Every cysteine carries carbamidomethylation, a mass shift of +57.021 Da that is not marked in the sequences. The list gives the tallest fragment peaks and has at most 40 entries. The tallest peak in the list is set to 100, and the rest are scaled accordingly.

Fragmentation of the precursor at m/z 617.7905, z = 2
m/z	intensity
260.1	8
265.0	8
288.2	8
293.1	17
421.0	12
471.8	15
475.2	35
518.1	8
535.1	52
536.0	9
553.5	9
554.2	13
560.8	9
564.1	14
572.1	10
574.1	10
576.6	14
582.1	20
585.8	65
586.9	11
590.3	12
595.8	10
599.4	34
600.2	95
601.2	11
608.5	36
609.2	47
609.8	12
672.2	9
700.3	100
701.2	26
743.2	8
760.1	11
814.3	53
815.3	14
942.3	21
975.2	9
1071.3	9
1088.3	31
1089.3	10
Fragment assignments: y2 260.1, y4 475.2, y6 700.3, y7 814.3, y8 942.3, y8^2 471.8, b3 421.0, b4 535.1, b6 760.1, b8 975.2, b9 1088.3, b4-NH3 518.1, b6-NH3 743.2, a2 265.0, b2 or y5-H2O^2 293.1, b9-NH3 or y9 1071.3, precursor-H2O^2 608.5, b4+i 536.0, y6+i 701.2, y7+i 815.3, b9+i 1089.3
Peptide call: M[Dioxidation]EQNPQSQLK
Match probability: 0.90
Mods: dioxidation on M1
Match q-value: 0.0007
Organism: Escherichia coli
Residues the ladder does not order: M1-E2, P5-Q6, S7-Q8

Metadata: Organism of origin: Escherichia coli. The study asks how formylation or acetylation of initiator methionines affects their oxidation and their enzymatic reduction by methionine sulfoxide reductases. These two runs appear to be in vitro assays of a formylated MobB N-terminal substrate reduced by MsrA or by MsrB. Conditions of this sample: method: C18 nanoLC, Orbitrap Fusion Lumos, positive mode, DDA CID. Cleavage enzyme: trypsin. MS/MS fragmentation: CID. Fragment masses are of low resolution, good to about 0.5 m/z.